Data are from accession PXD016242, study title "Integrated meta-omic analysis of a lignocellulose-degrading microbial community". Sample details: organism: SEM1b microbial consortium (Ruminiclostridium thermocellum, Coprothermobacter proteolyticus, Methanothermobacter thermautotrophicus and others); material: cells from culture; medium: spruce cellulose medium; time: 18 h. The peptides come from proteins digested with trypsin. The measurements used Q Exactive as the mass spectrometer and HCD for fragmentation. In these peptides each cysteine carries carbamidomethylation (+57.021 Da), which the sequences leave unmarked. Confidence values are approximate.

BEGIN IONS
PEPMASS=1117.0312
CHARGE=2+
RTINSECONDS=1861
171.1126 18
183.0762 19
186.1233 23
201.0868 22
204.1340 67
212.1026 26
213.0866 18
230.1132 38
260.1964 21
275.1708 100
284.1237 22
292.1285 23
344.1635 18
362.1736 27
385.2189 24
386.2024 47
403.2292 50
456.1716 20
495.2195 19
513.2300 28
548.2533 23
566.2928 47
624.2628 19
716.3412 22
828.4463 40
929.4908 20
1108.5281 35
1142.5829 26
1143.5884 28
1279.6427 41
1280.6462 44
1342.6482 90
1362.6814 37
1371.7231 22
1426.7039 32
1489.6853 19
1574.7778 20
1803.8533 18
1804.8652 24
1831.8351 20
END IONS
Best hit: EATQTEFFHTFNTLYQAGK [confident]
PTMs: none
Theoretical neutral mass: 2232.0487 Da
Mass error: -0.4 ppm
Bonds covered: 9 of 18
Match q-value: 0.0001
Protein match: Chromosomal replication initiator protein DnaA (dnaA, B5Y6N7)
Protein positions: 319-337
Observed mass: 2232.048 Da
Peak labels: y3 (275.1708), y2 (204.1340), y4 (403.2292), y4-NH3 (386.2024), y5 (566.2928), y11 iso1 (1280.6462), y11 (1279.6427), int(TQ) (230.1132), y12 (1426.7039), b5-H2O (513.2300), y10 iso1 (1143.5884), y10 (1142.5829), int(TQ-H2O) (212.1026), y15 iso1 (1804.8652), y4-H2O (385.2189), int(YQ) (292.1285), y2-H2O (186.1233), b2 (201.0868), b3-H2O (284.1237), b2-H2O (183.0762), y15 (1803.8533)